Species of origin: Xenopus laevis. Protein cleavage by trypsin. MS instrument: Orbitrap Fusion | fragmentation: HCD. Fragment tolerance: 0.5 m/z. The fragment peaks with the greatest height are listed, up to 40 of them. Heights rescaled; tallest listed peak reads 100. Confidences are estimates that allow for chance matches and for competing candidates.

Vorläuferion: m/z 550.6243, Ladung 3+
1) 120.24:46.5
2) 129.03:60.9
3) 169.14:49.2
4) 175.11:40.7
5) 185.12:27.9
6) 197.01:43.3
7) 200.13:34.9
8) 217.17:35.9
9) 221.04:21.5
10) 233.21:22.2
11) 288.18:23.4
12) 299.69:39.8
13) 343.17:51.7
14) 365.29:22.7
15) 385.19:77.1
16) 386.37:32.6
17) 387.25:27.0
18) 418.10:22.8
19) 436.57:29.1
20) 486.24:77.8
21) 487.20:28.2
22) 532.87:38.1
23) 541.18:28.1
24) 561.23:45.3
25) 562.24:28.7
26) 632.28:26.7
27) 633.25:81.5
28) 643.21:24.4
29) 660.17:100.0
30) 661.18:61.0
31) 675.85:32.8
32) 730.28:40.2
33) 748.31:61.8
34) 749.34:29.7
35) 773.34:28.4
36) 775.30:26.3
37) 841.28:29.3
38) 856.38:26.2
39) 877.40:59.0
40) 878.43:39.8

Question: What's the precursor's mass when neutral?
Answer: A neutral mass of 1648.851 Da follows from (m/z − 1.00728) × 3.

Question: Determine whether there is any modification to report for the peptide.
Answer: None.

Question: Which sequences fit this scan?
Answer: KTMAEVLEDFTPIR - almost certain

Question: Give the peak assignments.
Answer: y1 = 175.11; y2 = 288.18; y3 = 385.19; y4 = 486.24; y4+i = 487.20; b5 = 561.23; a6 = 632.28; y5 or b11(2+) = 633.25; b6-NH3 = 643.21; b6 = 660.17; y6 = 748.31; y6+i = 749.34; b7 = 773.34; y7 = 877.40; y7+i = 878.43

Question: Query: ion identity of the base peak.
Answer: Ion b6 is the peak at m/z 660.17: the first 6 residues (KTMAEV), charge 1+.

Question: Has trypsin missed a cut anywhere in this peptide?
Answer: 1 left uncut: after K1.

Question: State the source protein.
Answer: NADH dehydrogenase [ubiquinone] 1 subunit C2 (ndufc2.S, A3KMU9), residues 97 to 110.